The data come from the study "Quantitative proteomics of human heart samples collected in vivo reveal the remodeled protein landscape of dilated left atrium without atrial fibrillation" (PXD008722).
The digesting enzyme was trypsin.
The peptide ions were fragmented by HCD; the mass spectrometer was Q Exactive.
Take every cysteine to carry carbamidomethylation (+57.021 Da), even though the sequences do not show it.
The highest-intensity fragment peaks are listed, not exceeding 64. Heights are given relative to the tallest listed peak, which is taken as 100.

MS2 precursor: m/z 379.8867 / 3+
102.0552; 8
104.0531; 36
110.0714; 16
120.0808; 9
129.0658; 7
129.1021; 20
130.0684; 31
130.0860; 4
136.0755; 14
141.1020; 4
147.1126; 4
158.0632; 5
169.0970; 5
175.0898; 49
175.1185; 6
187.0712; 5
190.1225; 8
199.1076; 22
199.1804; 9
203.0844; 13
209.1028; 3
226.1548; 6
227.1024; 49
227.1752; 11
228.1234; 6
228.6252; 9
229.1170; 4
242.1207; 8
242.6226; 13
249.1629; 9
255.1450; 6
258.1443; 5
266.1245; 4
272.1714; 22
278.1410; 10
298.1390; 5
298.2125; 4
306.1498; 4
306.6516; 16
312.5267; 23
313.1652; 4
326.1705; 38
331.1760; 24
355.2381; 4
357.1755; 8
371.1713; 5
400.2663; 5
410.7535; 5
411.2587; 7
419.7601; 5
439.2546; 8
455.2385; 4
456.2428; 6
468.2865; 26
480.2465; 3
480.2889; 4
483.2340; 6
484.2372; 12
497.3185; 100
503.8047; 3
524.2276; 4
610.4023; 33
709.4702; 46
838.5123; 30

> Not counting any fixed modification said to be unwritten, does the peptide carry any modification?
No modifications to list.

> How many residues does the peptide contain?
Length: 10 residues.

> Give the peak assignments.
[(175.1185, "y1 +R"), (272.1714, "y2 +P"), (400.2663, "y3 +K"), (497.3185, "y4 +P"), (249.1629, "y4++"), (610.4023, "y5 +L"), (709.4702, "y6 +V"), (355.2381, "y6++"), (838.5123, "y7 +E"), (419.7601, "y7++"), (468.2865, "y8++ +P"), (312.5267, "y8+++"), (503.8047, "y9++ +A"), (203.0844, "b2 +MA"), (255.1450, "y2-NH3"), (480.2889, "y4-NH3"), (410.7535, "y7-H2O++"), (175.0898, "a2"), (141.1020, "internal-AP-CO"), (169.0970, "internal-AP"), (199.1076, "internal-PE-CO"), (226.1548, "internal-PK"), (227.1024, "internal-PE"), (229.1170, "internal-EV"), (298.1390, "internal-APE"), (326.1705, "internal-PEV"), (439.2546, "internal-PEVL"), (102.0552, "imm E"), (104.0531, "imm M")]

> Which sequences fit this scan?
MAPEVLPKPR [0.99]